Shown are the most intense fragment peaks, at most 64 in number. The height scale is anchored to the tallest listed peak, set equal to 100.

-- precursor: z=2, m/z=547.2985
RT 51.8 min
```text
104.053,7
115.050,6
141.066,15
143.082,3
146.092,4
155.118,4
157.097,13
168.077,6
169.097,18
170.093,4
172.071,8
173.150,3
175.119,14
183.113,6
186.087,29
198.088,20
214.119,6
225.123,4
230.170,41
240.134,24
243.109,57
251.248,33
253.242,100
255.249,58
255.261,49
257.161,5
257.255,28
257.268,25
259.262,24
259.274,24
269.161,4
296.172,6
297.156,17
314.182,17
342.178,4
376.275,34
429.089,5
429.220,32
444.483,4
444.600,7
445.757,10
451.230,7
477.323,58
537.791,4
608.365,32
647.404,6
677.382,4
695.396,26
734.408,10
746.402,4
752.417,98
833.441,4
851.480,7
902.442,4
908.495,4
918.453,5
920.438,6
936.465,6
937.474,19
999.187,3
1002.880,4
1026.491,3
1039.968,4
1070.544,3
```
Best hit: GGAGVGSMTK[TMT6plex]
Est. probability: 0.99
Precursor error: +2.2 ppm; Share of listed intensity explained: 40%; Bonds covered: 8 of 9; From protein: Small ribosomal subunit protein eS19 (A0A3Q2EAQ2); Protein's organism: Cyprinodon variegatus; Measured neutral mass: 1092.582 Da; Residues whose order the peaks leave open: none
Peaks accounted for: M immonium 104.053, b2 115.050, b3-H2O 168.077, b3 186.087, int(GVG) 214.119, cleaved tag 230.170, b4 243.109, a5 314.182, b5 342.178, y1 376.275, y2 477.323, y3 608.365, y4-H2O 677.382, y4 695.396, y5-H2O 734.408, y5 752.417, y6 851.480

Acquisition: The sample was prepared from Cyprinodon variegatus. Sample conditions: run type: fraction series; material: liver; sex: male; TMT mix: 5 ethinyl estradiol 100 ng/L pools and 5 solvent control (DMSO) pools; time: 7 days exposure. Proteins were proteolysed with trypsin. Spectra were acquired on LTQ Orbitrap Elite.